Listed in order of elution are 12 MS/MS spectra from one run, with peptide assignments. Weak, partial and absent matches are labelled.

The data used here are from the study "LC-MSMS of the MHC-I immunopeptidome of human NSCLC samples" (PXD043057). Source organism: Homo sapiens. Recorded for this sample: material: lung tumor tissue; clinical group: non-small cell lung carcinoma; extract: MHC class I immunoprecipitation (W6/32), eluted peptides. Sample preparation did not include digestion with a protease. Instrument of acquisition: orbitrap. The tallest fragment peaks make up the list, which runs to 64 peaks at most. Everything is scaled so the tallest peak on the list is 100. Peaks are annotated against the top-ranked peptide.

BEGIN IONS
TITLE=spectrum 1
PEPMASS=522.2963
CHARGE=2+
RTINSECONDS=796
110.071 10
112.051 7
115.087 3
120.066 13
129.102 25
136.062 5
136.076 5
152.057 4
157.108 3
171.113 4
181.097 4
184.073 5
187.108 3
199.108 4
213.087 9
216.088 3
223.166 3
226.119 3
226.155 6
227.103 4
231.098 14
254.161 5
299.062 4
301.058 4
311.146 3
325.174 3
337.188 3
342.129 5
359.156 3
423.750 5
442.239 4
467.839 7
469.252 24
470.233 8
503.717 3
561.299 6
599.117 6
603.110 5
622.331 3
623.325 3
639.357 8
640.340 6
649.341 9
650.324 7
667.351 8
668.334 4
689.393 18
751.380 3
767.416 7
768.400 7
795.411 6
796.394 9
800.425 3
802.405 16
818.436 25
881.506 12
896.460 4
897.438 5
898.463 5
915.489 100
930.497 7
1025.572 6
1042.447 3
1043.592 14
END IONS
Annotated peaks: 561.299 y5 | 689.393 y6 +K | 818.436 y7 +E | 915.489 y8 +P | 226.155 b2 +KP | 800.425 y7-H2O | 898.463 y8-NH3 | 337.188 b3-H2O | 640.340 int PEKER
ID: KPEKERGSL 95%
Chemical formula: C44H78N14O15 | Precursor neutral mass: 1042.578 Da

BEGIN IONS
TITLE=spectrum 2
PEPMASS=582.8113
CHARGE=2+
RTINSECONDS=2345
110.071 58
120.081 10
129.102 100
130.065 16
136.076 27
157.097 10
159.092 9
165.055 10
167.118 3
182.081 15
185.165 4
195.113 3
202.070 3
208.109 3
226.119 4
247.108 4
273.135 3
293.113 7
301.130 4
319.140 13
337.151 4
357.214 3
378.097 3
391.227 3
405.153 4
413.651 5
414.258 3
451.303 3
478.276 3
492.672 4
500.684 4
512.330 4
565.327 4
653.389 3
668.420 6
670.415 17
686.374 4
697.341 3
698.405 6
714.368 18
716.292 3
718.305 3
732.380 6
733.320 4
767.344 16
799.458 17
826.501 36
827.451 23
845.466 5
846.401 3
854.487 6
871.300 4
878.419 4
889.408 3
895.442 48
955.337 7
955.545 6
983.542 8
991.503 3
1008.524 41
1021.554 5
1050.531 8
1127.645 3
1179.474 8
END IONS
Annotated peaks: 182.081 y1 +Y | 767.344 y5 | 895.442 y6 +K | 1008.524 y7 +I | 157.097 b2 +GV | 668.420 b6 | 983.542 b8 +WE | 293.113 y2-H2O | 878.419 y6-NH3 | 991.503 y7-NH3 | 129.102 a2 | 955.545 a8 | 273.135 int NW-CO | 301.130 int NW | 512.330 int IKRN | 136.076 imm. Y | 159.092 imm. W
ID: GVIKRNWEY 98%
Chemical formula: C54H81N15O14 | Precursor neutral mass: 1163.608 Da

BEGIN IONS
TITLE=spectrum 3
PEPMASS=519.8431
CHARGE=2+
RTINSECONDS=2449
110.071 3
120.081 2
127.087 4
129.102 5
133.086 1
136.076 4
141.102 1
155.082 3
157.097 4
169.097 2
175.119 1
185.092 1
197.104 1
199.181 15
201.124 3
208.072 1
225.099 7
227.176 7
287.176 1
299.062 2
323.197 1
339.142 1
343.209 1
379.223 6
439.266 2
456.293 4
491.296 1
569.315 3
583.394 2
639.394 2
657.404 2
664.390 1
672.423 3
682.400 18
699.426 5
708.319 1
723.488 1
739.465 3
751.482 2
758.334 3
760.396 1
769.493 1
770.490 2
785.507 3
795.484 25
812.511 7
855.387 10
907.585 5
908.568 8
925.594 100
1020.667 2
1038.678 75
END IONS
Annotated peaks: 456.293 y4 | 699.426 y6 +SR | 812.511 y7 +I | 925.594 y8 +I | 227.176 b2 +II | 583.394 b5 +ISR | 751.482 b7 +PA | 907.585 b8 +R | 439.266 y4-NH3 | 682.400 y6-NH3 | 795.484 y7-NH3 | 908.568 y8-NH3 | 199.181 a2 | 723.488 a7 | 1038.678 precursor | 141.102 int PA-CO | 169.097 int PA | 201.124 int IS
ID: IIISRPARL 98%
Chemical formula: C47H87N15O11 | Precursor neutral mass: 1037.672 Da

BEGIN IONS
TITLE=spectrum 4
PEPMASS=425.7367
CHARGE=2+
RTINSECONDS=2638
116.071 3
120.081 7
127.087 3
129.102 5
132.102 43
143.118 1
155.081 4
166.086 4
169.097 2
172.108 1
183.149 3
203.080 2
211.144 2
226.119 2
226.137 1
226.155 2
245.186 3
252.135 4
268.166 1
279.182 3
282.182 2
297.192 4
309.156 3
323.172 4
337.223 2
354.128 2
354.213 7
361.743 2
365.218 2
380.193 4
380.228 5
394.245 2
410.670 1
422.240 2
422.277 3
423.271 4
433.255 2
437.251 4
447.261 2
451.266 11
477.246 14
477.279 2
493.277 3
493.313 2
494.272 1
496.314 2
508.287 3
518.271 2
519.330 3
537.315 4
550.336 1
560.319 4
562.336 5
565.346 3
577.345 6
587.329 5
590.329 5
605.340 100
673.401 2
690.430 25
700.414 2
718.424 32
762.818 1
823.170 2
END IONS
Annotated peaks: 132.102 y1 +I | 155.081 b2 +GP | 252.135 b3 +P | 323.172 b4 +A | 380.193 b5 +G | 477.246 b6 +P | 590.329 b7 +L | 127.087 a2 | 562.336 a7 | 226.119 int PAG | 268.166 int GPL
ID: GPPAGPLEI 90%
Chemical formula: C39H63N9O12 | Precursor neutral mass: 849.459 Da

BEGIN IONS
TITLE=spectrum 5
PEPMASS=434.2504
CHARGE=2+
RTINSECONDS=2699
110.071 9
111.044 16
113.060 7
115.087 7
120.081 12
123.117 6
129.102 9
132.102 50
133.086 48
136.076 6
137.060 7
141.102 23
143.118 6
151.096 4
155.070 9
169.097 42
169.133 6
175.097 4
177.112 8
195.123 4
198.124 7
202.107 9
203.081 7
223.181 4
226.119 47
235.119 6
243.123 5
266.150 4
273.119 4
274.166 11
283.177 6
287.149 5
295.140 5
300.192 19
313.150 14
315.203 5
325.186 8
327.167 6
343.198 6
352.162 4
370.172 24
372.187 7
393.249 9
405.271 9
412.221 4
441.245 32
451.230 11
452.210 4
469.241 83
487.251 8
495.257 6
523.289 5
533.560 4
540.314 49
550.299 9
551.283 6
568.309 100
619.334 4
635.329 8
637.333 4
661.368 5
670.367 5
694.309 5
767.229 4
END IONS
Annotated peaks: 132.102 y1 +L | 300.192 y3 +PA | 325.186 b3 +VPQ | 412.221 b4 +S | 469.241 b5 +G | 568.309 b6 +V | 451.230 b5-H2O | 452.210 b5-NH3 | 550.299 b6-H2O | 551.283 b6-NH3 | 169.133 a2 | 441.245 a5 | 540.314 a6 | 273.119 int QSG | 295.140 int PQS-H2O | 313.150 int PQS | 370.172 int PQSG | 372.187 int QSGV
ID: VPQSGVPAL 80%; alternatively TPNGVVLAP 15%
More than one sequence is compatible with the scan.
Precursor neutral mass: 866.486 Da

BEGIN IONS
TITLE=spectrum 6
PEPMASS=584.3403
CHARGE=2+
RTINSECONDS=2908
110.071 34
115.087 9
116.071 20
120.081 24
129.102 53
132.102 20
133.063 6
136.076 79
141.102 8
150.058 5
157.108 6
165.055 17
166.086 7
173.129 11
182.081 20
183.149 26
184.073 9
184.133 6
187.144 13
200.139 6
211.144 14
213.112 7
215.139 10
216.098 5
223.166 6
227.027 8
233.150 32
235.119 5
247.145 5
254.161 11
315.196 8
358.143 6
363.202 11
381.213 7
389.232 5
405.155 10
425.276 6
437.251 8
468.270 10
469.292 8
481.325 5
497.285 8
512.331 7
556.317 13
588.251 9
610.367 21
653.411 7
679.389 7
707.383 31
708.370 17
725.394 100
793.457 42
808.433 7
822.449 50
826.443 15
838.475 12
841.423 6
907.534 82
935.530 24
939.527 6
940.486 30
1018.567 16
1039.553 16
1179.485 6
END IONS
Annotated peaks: 132.102 y1 +I | 233.150 y2 +T | 254.161 b2 +RP | 481.325 b4 +KV | 610.367 b5 +E | 725.394 b6 +D | 363.202 b6++ | 822.449 b7 +P | 935.530 b8 +L | 468.270 b8++ | 215.139 y2-H2O | 425.276 y4-H2O | 497.285 y9-H2O++ | 707.383 b6-H2O | 708.370 b6-NH3 | 1018.567 b9-H2O | 907.534 a8
ID: RPKVEDPLTI 98%
Chemical formula: C52H90N14O16 | Precursor neutral mass: 1166.666 Da

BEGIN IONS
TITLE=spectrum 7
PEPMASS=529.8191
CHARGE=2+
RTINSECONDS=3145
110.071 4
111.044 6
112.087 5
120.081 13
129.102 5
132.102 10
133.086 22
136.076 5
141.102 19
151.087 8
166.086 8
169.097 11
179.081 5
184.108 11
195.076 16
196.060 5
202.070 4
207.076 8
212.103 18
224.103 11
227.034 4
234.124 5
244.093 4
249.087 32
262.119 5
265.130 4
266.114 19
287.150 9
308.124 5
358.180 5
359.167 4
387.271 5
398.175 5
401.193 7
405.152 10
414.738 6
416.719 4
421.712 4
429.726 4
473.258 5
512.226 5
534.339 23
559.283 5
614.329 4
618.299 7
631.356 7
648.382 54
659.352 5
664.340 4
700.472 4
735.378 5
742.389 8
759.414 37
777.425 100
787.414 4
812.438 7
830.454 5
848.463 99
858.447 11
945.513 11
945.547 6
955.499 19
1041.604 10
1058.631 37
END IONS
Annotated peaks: 132.102 y1 +L | 387.271 y3 +RV | 700.472 y6 +SLI | 359.167 b3 +RSD | 559.283 b5 +SL | 414.738 b7++ +IR | 1058.631 precursor | 112.087 imm. R-NH3
ID: RSDSLIRVL 50%
Precursor neutral mass: 1057.624 Da
Probably mixed in: NPAENFRVL (2+, m/z 530.28): 212.103 b2 | 534.339 y4 | 648.382 y5 | 777.425 y6 | 848.463 y7 | 945.513 y8

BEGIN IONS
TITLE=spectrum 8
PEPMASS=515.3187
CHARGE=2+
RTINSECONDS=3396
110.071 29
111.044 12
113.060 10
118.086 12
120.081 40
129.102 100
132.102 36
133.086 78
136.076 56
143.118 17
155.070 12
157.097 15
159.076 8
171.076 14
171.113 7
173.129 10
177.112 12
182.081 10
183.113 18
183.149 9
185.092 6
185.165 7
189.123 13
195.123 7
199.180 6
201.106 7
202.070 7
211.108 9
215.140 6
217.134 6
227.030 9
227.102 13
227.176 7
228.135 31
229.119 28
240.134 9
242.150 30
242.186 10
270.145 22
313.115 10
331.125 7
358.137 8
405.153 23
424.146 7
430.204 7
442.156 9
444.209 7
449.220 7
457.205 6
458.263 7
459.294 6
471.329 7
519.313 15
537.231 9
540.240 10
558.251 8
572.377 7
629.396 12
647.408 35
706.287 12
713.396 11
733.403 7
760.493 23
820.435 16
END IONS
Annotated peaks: 132.102 y1 +L | 189.123 y2 +G | 519.313 y5 +KTT | 647.408 y6 +K | 760.493 y7 +L | 171.076 b2 +(+42.01)-AG | 270.145 b3 +V | 171.113 y2-H2O | 629.396 y6-H2O | 242.150 a3
ID: (+42.01)-AGVLKKTTGL 95%
Chemical formula: C46H84N12O14 | Precursor neutral mass: 1028.623 Da

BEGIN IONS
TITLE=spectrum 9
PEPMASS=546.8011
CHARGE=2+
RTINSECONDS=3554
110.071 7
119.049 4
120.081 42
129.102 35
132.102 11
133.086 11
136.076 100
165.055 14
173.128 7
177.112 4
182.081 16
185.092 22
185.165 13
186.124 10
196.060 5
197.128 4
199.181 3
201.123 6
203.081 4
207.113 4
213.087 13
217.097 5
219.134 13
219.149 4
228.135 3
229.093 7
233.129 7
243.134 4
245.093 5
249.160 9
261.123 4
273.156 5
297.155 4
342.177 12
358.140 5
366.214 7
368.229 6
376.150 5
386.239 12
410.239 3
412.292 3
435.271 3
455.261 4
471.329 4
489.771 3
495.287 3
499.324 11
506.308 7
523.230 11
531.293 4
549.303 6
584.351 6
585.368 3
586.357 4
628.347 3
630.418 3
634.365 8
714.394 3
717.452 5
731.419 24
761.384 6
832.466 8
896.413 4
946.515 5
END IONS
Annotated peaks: 132.102 y1 +L | 219.134 y2 +S | 630.418 y6 | 717.452 y7 +S | 213.087 b2 +DP | 376.150 b3 +Y | 761.384 b7 | 201.123 y2-H2O | 358.140 b3-H2O | 185.092 a2 | 273.156 int SGK | 386.239 int SGKL | 412.292 int GKLI | 136.076 imm. Y
ID: DPYSGKLISL 95%
Chemical formula: C50H81N11O16 | Precursor neutral mass: 1091.588 Da

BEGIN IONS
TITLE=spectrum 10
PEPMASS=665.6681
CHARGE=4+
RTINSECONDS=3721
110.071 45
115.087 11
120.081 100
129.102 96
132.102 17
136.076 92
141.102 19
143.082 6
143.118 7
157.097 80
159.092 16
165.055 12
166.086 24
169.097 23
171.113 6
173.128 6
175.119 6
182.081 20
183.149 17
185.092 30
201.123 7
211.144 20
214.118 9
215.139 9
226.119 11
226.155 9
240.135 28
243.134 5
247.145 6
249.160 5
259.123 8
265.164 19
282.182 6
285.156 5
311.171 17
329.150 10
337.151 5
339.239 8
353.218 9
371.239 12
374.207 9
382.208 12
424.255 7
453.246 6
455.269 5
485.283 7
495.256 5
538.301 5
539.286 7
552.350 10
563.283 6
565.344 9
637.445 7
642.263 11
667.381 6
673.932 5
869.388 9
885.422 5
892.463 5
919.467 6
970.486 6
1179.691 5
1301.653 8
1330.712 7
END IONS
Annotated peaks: -
ID: unknown
Precursor neutral mass: 2658.643 Da

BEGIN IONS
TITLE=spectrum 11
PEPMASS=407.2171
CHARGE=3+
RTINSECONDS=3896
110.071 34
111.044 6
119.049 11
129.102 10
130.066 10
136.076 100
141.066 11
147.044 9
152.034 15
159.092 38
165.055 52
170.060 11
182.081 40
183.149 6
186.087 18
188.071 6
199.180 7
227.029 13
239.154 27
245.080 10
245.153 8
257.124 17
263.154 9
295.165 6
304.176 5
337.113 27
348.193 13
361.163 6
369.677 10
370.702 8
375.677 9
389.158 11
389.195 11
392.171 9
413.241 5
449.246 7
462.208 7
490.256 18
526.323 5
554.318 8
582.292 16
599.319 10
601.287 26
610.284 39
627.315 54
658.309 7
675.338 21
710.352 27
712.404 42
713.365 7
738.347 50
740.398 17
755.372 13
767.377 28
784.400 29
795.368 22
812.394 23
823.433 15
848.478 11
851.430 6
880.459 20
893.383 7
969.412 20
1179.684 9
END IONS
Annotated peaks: 182.081 y1 +Y | 295.165 y2 +L | 848.478 y6 | 186.087 b2 +GQ | 675.338 b5 +WFR | 812.394 b6 +H | 658.309 b5-NH3 | 795.368 b6-NH3 | 784.400 a6 | 490.256 int WFR | 554.318 int FRHL | 627.315 int WFRH | 110.071 imm. H | 136.076 imm. Y | 159.092 imm. W
ID: GQWFRHLLY 99%
Chemical formula: C60H82N16O12 | Precursor neutral mass: 1218.629 Da

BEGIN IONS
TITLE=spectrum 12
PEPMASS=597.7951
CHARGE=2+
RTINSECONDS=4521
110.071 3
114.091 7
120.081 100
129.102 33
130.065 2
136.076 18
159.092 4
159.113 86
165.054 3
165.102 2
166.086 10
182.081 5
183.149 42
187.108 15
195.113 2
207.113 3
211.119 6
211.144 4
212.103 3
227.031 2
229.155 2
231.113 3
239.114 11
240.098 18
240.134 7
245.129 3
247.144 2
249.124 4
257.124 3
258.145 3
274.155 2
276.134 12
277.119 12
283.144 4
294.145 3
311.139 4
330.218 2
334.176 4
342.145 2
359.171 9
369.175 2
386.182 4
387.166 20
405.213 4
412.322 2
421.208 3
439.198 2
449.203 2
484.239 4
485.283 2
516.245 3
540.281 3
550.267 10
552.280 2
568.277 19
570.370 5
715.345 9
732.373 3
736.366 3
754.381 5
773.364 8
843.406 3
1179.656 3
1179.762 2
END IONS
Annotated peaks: 166.086 y1 +F | 294.145 y2 +Q | 732.373 y5 +KYF | 187.108 b2 +SV | 334.176 b3 +F | 754.381 b6 +EKY | 276.134 y2-H2O | 277.119 y2-NH3 | 715.345 y5-NH3 | 843.406 y6-H2O | 736.366 b6-H2O | 369.175 b6-NH3++ | 159.113 a2 | 240.134 int EK-H2O | 247.144 int VF | 258.145 int EK | 283.144 int YF-CO | 311.139 int YF | 405.213 int FEK | 421.208 int EKY | 439.198 int YFQ | 568.277 int FEKY | 120.081 imm. F | 136.076 imm. Y
ID: SVFEKYFQF 95%
Chemical formula: C60H79N11O15 | Precursor neutral mass: 1193.576 Da